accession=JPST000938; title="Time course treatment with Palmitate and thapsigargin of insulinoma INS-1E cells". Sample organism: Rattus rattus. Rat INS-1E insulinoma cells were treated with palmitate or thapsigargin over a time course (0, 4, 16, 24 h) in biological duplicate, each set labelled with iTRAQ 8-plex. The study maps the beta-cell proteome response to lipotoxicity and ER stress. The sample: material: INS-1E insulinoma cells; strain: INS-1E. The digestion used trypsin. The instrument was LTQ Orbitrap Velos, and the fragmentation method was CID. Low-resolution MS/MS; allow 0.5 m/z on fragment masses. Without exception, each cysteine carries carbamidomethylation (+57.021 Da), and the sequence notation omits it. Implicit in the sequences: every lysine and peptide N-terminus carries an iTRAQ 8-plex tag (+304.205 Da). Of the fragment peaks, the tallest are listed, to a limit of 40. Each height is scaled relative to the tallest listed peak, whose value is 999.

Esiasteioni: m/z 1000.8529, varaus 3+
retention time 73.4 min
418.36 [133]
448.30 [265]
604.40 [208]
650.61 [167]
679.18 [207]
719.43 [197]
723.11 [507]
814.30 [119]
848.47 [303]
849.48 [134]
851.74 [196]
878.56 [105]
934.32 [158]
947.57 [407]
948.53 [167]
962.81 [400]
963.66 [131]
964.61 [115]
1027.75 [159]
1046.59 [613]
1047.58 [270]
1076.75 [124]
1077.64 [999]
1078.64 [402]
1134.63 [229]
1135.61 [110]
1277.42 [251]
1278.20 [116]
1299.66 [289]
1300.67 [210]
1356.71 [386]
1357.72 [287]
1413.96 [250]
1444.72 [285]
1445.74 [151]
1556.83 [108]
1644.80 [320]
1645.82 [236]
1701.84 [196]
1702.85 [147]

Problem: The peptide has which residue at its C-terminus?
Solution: Arginine [R].

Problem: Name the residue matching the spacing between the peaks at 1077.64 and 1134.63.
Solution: gap=56.99; residue=glycine (G); residue mass=57.02

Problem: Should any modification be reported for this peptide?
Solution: The answer is no.

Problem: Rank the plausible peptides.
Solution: IGQNCSIGPNVSLGPGVVVEDGVCIR (0.99)

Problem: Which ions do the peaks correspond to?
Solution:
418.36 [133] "b1"
448.30 [265] "y3"
604.40 [208] "y5"
650.61 [167] "y12 2+"
679.18 [207] "y13 2+"
719.43 [197] "y6"
723.11 [507] "b11 2+"
814.30 [119] "unassigned"
848.47 [303] "y7"
849.48 [134] "y7 iso1"
851.74 [196] "b14 2+"
878.56 [105] "unassigned"
934.32 [158] "y18 2+"
947.57 [407] "y8"
948.53 [167] "y8 iso1"
962.81 [400] "y19 2+"
963.66 [131] "unassigned"
964.61 [115] "unassigned"
1027.75 [159] "b18 2+"
1046.59 [613] "y9"
1047.58 [270] "y9 iso1"
1076.75 [124] "unassigned"
1077.64 [999] "b7"
1078.64 [402] "b7 iso1"
1134.63 [229] "b8"
1135.61 [110] "b8 iso1"
1277.42 [251] "b23 2+"
1278.20 [116] "unassigned"
1299.66 [289] "y12"
1300.67 [210] "y12 iso1"
1356.71 [386] "y13"
1357.72 [287] "y13 iso1"
1413.96 [250] "b25 2+"
1444.72 [285] "b11"
1445.74 [151] "b11 iso1"
1556.83 [108] "y15"
1644.80 [320] "b13"
1645.82 [236] "b13 iso1"
1701.84 [196] "b14"
1702.85 [147] "b14 iso1"

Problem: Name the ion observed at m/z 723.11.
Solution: Peak at m/z 723.11, assigned b11 2+: the first 11 residues (IGQNCSIGPNV), charge 2+.